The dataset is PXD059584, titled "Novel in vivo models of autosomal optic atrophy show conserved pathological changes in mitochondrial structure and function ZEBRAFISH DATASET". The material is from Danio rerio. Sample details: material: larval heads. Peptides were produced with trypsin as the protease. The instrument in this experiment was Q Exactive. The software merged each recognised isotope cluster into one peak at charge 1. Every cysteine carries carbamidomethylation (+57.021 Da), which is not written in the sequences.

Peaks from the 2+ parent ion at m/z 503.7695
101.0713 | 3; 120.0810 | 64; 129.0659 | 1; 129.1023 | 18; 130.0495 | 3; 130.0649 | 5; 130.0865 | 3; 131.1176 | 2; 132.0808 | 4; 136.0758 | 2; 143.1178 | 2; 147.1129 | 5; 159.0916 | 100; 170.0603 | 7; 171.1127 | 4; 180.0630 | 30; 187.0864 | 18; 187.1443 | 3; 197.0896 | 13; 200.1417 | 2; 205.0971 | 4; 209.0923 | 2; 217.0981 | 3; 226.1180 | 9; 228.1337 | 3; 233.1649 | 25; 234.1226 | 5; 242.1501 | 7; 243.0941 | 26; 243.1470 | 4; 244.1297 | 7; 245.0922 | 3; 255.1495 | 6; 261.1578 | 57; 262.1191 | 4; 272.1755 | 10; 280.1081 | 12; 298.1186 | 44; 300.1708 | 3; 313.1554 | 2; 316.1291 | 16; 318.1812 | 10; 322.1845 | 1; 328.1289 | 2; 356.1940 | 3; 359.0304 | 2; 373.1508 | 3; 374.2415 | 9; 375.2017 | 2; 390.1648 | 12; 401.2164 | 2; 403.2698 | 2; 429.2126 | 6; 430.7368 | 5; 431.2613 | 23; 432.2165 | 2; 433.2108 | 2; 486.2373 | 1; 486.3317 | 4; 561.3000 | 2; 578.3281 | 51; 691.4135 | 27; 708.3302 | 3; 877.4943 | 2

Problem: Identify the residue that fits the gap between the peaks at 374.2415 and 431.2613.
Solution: A difference of 57.0198 is observed; it matches glycine (G), residue mass 57.0215.

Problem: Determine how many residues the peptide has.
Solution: A total of 8 residues.

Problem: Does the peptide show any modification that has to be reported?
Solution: Yes, the peptide has acetylation on the N-terminus.

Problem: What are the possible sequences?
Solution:
1. (ac)-SWLFGLNK: 0.99

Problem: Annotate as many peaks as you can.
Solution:
120.08,imm(F)
129.10,y1-H2O
130.05,b1
130.09,y1-NH3
143.12,int(GL-CO)
147.11,y1
159.09,imm(W)
171.11,int(GL)
205.10,int(FG)
228.13,int(LN)
243.15,y2-H2O
244.13,y2-NH3
261.16,y2
272.18,int(WL-CO)
298.12,b2-H2O
300.17,int(WL)
316.13,b2
318.18,int(LFG)
374.24,y3
401.22,a3
429.21,b3
430.74,y7-NH3 2+
431.26,y4
561.30,y5-NH3
578.33,y5
691.41,y6
877.49,y7

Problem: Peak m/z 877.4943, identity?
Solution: The peak at m/z 877.4943 is the ion y7, which here means the last 7 residues (WLFGLNK), charge 1+.